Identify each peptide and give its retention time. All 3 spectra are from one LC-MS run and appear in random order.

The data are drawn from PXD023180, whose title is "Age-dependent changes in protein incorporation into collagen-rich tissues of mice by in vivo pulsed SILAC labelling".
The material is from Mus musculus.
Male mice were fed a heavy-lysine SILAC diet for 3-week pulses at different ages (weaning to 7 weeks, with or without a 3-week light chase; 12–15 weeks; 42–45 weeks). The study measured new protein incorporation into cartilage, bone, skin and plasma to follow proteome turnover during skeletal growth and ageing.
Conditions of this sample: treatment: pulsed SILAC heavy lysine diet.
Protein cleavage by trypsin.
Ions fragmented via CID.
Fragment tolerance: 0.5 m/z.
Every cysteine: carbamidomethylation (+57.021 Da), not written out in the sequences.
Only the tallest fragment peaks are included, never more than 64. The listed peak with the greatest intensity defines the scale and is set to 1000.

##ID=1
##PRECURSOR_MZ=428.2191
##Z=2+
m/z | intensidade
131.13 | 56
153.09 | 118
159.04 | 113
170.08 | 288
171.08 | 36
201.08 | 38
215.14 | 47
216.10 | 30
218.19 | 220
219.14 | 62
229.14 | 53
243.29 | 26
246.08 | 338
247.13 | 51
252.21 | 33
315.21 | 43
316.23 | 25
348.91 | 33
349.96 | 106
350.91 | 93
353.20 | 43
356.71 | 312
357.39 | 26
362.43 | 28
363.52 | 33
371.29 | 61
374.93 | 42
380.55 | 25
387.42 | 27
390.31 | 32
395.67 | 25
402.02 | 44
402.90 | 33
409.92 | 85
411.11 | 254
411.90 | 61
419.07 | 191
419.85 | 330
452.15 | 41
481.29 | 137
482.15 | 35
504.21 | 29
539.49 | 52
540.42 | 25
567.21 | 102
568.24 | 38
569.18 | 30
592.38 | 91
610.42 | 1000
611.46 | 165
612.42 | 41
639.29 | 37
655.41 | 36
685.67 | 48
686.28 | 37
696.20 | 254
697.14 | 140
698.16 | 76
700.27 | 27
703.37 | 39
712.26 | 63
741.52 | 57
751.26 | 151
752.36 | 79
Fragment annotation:
mz,ion
153.09,y1 +K(+6)
252.21,y2 +V
353.20,y3 +T
481.29,y4 +Q
610.42,y5 +E
741.52,y6 +M
246.08,b2 +NM
703.37,b6
592.38,y5-H2O
229.14,b2-NH3
686.28,b6-NH3
218.19,a2
419.07,parent-H2O(2+)
482.15,y4 isotope
611.46,y5 isotope
Candidate: NMEQTVK(+6)
ID confidence: near certain, 99%
Other contenders: none close
RT (min): 22.0

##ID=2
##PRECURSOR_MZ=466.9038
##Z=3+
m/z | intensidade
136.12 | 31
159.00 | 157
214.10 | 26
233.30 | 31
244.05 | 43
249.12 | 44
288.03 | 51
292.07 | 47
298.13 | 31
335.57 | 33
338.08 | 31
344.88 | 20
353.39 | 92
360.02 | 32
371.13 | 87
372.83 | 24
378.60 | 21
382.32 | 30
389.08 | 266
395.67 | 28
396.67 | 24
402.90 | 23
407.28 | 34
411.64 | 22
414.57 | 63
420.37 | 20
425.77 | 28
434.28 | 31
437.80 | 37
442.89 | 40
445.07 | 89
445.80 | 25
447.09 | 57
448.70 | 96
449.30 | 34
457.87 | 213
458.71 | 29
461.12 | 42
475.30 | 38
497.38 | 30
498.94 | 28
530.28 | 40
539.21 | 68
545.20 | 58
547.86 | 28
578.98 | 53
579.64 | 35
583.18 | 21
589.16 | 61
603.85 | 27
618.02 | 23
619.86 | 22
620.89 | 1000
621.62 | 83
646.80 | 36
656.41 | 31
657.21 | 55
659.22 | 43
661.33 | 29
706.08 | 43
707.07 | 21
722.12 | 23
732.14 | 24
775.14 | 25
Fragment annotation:
mz,ion
620.89,y10(2+)
159.00,b2 +SA
Candidate: SAYQEAM(ox)DISK(+6)K(+6)
ID confidence: near certain, 98%
Other contenders: none close
RT (min): 27.4

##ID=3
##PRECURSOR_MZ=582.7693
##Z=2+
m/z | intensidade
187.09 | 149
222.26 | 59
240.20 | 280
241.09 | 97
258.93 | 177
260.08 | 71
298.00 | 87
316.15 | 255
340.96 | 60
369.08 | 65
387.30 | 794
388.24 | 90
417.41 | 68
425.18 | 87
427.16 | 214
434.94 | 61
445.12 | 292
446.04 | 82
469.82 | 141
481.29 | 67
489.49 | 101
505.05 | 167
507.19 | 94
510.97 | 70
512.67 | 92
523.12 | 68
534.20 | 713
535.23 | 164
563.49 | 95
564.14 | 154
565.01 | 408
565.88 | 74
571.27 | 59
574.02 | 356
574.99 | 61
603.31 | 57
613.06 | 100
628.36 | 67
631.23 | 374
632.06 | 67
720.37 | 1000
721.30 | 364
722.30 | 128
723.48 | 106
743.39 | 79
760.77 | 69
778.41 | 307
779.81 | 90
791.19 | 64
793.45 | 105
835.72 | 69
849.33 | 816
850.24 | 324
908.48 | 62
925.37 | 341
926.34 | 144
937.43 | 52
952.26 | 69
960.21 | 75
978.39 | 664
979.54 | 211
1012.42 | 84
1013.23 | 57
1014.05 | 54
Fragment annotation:
mz,ion
240.20,y2 +SK(+6)
387.30,y3 +F
534.20,y4 +F
720.37,y5 +W
849.33,y6 +E
425.18,y6(2+)
978.39,y7 +E
187.09,b2 +DA
316.15,b3 +E
445.12,b4 +E
631.23,b5 +W
778.41,b6 +F
925.37,b7 +F
1012.42,b8 +S
222.26,y2-H2O
427.16,b4-H2O
603.31,a5
574.02,parent-H2O(2+)
388.24,y3 isotope
446.04,b4 isotope
535.23,y4 isotope
632.06,b5 isotope
721.30,y5 isotope
850.24,y6 isotope
926.34,b7 isotope
979.54,y7 isotope
1013.23,b8 isotope
Candidate: DAEEWFFSK(+6)
ID confidence: near certain, 99%
Other contenders: none close
RT (min): 58.8